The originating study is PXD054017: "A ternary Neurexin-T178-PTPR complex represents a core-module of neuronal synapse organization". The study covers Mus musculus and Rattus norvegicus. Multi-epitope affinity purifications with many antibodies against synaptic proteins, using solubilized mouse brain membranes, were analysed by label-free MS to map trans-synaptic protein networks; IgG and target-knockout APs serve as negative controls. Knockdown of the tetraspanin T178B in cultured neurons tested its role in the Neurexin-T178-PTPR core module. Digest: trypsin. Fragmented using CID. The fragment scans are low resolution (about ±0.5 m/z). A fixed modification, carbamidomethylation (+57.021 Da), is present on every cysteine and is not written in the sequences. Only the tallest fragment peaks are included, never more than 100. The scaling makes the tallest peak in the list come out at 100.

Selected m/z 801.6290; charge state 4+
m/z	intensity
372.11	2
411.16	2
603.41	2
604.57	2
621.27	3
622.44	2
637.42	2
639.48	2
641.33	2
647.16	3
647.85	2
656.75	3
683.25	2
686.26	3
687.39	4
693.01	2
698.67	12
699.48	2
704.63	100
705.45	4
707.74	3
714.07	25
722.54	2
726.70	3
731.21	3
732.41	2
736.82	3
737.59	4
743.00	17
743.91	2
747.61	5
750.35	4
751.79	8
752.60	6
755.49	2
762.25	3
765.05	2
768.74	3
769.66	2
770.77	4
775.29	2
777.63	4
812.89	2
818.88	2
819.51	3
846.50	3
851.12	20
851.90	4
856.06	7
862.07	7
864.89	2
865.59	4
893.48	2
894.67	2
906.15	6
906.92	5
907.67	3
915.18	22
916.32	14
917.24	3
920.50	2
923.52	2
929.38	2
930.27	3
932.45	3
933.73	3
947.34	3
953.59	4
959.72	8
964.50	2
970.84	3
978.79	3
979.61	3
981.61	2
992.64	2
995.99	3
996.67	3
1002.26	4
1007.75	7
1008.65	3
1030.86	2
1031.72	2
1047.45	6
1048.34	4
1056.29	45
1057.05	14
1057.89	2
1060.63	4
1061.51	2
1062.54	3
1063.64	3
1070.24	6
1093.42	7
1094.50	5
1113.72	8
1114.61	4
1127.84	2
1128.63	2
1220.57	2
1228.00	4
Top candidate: LSQEYES[+27.9949]IDPGQQFTWEHSNLEANKPK - leaning, 80% / anything else - doubtful, 20%
Fragment annotation: 621.27 b5, 698.67 y18-H2O+++ or y18-NH3+++, 704.63 y18+++, 743.00 y19+++, 750.35 b6, 851.12 y14++, 915.18 y15++, 1056.29 y18++, 1093.42 b9, 1094.50 b9 isotope